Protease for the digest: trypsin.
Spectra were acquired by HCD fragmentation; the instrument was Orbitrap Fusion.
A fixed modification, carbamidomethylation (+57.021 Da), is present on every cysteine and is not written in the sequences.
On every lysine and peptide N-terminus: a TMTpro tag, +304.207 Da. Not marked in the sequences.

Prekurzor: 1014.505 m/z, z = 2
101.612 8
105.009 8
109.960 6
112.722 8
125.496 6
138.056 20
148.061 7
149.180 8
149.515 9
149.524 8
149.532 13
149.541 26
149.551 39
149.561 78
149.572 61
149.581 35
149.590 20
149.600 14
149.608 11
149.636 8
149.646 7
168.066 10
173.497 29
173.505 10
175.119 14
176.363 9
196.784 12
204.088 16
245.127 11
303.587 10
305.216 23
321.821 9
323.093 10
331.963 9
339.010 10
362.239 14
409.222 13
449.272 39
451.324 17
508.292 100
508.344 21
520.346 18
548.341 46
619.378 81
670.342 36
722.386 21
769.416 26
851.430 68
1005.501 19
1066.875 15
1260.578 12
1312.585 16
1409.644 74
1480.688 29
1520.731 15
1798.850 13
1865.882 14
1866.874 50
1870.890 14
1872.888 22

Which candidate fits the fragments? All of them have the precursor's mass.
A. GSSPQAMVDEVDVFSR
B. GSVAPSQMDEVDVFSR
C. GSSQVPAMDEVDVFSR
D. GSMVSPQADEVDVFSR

Candidate B. Matched b and y ions by option: 8 for A, 13 for B, 8 for C and 8 for D.

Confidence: 0.99
Matched peaks: 175.119 = y(1), 245.127 = y(2)-NH3, 305.216 = cleaved tag, 362.239 = b(1), 409.222 = y(3), 449.272 = b(2), 508.292 = y(4), 520.346 = a(3), 548.341 = b(3), 619.378 = b(4), 722.386 = y(6), 851.430 = y(7), 1005.501 = parent-H2O²⁺, 1312.585 = y(11), 1409.644 = y(12), 1480.688 = y(13), 1520.731 = b(12)